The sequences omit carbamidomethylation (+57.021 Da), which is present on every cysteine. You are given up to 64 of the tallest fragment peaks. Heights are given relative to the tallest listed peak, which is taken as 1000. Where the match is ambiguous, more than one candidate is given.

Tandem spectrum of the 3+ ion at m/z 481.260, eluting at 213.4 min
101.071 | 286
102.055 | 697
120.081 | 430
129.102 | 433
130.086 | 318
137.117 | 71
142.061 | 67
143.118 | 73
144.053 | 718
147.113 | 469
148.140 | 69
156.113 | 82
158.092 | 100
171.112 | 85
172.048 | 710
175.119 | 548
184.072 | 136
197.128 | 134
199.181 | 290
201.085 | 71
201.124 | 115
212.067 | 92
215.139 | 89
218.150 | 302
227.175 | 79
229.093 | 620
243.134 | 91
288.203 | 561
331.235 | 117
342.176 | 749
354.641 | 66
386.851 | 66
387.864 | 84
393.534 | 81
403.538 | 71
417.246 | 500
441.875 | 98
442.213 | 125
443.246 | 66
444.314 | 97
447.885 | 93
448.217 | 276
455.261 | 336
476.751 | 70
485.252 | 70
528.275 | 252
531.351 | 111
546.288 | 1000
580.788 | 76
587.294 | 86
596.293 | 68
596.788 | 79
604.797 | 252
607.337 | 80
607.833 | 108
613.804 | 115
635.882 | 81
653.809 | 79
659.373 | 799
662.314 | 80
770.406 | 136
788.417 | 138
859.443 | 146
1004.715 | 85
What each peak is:
546.288	y4+
659.373	y5+
342.176	b3+
102.055	imm(E)
229.093	b2+
288.203	y2+
175.119	y1+
417.246	y3+
455.261	b4+
199.181	internal LL-CO
101.071	imm(Q)
528.275	y4-H2O+
788.417	y6+
770.406	y6-H2O+
607.833	y10++ iso1
158.092	y1-NH3+
212.067	b2-NH3+
243.134	internal EI
215.139	internal EI-CO
607.337	y10++
227.175	internal LL
201.085	internal AE
485.252	y8-H2O++
443.246	y11+++
Candidate: (carb)-ANLLQAEIEELR - low; or NNLLQAELEELR - low
Different peptides fit this precursor.

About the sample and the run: The sample is from Homo sapiens. The protein sample was treated with trypsin for digestion. Fragmentation = HCD.